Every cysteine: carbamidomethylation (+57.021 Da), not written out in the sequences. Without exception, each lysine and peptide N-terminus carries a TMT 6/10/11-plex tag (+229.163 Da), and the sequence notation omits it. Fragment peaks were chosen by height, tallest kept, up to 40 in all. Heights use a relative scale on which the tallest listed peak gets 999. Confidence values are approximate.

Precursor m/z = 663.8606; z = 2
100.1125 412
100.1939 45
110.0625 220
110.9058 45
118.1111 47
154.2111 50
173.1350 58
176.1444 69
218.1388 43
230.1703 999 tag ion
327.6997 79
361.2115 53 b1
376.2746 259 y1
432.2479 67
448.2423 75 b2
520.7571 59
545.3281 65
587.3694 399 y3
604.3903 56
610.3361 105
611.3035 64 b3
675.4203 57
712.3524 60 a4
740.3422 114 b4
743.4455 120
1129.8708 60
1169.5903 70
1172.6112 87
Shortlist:
* MSYEPNK, 95%
Modifications: only the fixed ones | Formula: C53[13C]8H97N11[15N]2O17S | Monoisotopic mass: 1325.7055 Da | Protein match: AT-rich interactive domain-containing protein 1A (ARID1A, O14497) | Protein positions: 1224-1230 | Taxon: Homo sapiens | Neutral mass: 1325.707 Da | Order not shown by the fragments: P5-N6

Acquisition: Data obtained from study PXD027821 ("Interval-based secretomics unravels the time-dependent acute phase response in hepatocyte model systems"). The sample material stems from Homo sapiens. Enzyme used for proteolysis: trypsin. Instrument | Q Exactive.